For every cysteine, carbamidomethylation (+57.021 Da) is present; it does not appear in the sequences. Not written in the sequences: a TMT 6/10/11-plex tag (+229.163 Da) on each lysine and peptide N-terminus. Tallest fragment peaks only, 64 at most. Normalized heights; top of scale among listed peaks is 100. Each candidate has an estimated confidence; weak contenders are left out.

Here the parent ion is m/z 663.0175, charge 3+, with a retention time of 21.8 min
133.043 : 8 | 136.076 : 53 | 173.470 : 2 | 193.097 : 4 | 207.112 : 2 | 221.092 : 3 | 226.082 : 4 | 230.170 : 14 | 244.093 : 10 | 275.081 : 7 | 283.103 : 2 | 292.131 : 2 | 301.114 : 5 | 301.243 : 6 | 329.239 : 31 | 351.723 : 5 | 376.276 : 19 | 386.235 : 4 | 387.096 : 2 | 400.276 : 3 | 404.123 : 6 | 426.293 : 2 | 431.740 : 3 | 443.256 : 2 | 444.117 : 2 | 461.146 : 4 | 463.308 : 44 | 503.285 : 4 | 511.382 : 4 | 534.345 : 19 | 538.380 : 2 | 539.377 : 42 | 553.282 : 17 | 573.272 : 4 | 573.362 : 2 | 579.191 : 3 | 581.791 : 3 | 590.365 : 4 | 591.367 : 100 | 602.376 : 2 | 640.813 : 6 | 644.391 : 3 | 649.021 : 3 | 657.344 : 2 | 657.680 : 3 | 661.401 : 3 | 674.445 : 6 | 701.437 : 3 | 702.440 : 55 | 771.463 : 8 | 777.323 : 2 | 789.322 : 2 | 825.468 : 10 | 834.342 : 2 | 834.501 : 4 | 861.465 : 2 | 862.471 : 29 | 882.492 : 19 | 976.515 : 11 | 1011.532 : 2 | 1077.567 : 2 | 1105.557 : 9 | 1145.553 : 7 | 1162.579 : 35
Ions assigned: 376.276 is y1 +K, 463.308 is y2 +S, 534.345 is y3 +A, 591.367 is y4 +G, 825.468 is y6 +YA, 882.492 is y7 +G, 1011.532 is y8 +E, 329.239 is b1 +V, 426.293 is b2 +P, 539.377 is b3 +L, 702.440 is b4 +Y, 862.471 is b5 +C, 976.515 is b6 +N, 1105.557 is b7 +E, 1162.579 is b8 +G, 573.362 is y4-H2O, 644.391 is y5-H2O, 1145.553 is b8-NH3, 301.243 is a1, 511.382 is a3, 674.445 is a4, 1077.567 is a7, 657.344 is prec-NH3+++, 193.097 is internal-GY-CO, 221.092 is internal-GY, 226.082 is internal-NE-H2O, 244.093 is internal-NE, 275.081 is internal-CN, 283.103 is internal-NEG-H2O, 292.131 is internal-GYA, 301.114 is internal-NEG, 404.123 is internal-CNE, 461.146 is internal-CNEG, 777.323 is internal-PLYCNE, 133.043 is imm C(cam), 136.076 is imm Y, 230.170 is whole tag, 657.680 is prec-NH3+++ isotope
Interpretation: VPLYCNEGYAGASK, probability 99%
Mods: only the fixed ones
Calculated mass: 1986.0286 Da
Mass error: +1.0 ppm
Share of listed intensity explained: 85%
Bonds covered: 12 of 13
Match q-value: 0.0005
Protein: Intraflagellar transport protein 121 (CHLRE_11g475000v5, A8JFR3)
Residues: 195-208
Protein's organism: Chlamydomonas reinhardtii
Measured neutral mass: 1986.031 Da

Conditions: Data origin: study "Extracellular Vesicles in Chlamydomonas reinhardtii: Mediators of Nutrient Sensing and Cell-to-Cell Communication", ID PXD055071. The biological material was derived from Chlamydomonas reinhardtii. Sample details: material: extracellular vesicles from culture medium. Proteins were proteolysed with trypsin. Data were collected with HCD fragmentation on Orbitrap Fusion.